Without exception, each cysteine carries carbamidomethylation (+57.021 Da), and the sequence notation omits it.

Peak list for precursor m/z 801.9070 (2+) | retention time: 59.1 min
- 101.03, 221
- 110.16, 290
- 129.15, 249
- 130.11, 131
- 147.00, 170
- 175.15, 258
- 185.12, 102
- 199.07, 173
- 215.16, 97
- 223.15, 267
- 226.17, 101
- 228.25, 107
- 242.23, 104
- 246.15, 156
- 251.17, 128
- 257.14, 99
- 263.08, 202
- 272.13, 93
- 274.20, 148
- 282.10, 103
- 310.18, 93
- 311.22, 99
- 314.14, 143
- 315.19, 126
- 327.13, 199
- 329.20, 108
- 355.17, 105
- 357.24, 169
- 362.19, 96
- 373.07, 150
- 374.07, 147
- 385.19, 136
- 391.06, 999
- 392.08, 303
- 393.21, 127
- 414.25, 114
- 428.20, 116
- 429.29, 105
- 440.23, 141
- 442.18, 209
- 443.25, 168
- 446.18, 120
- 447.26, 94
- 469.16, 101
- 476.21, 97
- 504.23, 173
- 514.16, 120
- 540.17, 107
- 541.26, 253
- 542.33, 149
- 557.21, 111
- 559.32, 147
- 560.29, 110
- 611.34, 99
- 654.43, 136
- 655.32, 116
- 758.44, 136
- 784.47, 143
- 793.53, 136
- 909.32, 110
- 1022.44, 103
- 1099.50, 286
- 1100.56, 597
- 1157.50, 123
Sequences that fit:
1) M(ox)DQLPSEQVIAEVK (confidence 0.99)
Mods: oxidation on M1
Monoisotopic mass: 1601.7971 Da
Intensity explained: 33%
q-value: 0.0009
Observed mass: 1601.799 Da
Order not shown by the fragments: M1-D2, P5-V9, A11-E12
Identified fragments: {"y1-H2O": 129.15, "y1": 147.00, "y2": 246.15, "b2": 263.08, "b3-H2O": 373.07, "b3": 391.06, "b3 13C": 392.08, "y4-H2O": 428.20, "y4": 446.18, "a4": 476.21, "b4": 504.23, "y5-H2O or y10-H2O++": 541.26, "y5": 559.32, "y10": 1099.50, "b10": 1157.50}

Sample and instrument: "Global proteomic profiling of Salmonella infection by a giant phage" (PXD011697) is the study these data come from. The sample comes from Salmonella phage SPN3US. Experimental condition: material: cells; medium: M9CA medium with glucose. The proteins were cleaved with trypsin. What were the spectra measured on? Orbitrap Fusion Lumos. Fragment tolerance: 0.5 m/z.